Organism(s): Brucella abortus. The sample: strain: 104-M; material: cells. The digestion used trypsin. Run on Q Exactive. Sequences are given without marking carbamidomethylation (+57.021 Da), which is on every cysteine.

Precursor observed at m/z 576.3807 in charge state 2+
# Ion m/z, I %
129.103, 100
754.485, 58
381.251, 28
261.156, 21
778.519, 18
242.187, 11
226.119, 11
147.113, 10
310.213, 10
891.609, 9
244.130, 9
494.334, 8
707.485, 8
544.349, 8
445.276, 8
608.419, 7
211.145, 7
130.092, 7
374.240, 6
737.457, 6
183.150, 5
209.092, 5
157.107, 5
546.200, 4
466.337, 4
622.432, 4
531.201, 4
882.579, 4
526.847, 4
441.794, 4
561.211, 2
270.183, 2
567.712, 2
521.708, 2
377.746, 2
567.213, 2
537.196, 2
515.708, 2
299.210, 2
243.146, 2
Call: VGLKPIVAINK
Probability: 99%
Chemical formula: C54H98N14O13 | Theoretical neutral mass: 1150.7438 Da | Error: +2.7 ppm | Share of listed intensity explained: 86% | Bond coverage: 8 of 10 | Source protein: Large ribosomal subunit assembly factor BipA (bipA, Q578Z6) | Location: 117-127 | Species: Brucella abortus
Labelled peaks: 147.113 = y_1 | 261.156 = y_2 | 374.240 = y_3 | 445.276 = y_4 | 544.349 = y_5 | 754.485 = y_7 | 377.746 = y_7++ | 882.579 = y_8 | 441.794 = y_8++ | 526.847 = y_10++ | 270.183 = b_3 | 608.419 = b_6 | 707.485 = b_7 | 778.519 = b_8 | 891.609 = b_9 | 243.146 = y_2-H2O | 244.130 = y_2-NH3 | 737.457 = y_7-NH3 | 381.251 = b_4-NH3 | 129.103 = a_2 | 242.187 = a_3 | 183.150 = internal PI-CO | 211.145 = internal PI | 299.210 = internal GLK | 310.213 = internal PIV | 494.334 = internal PIVAI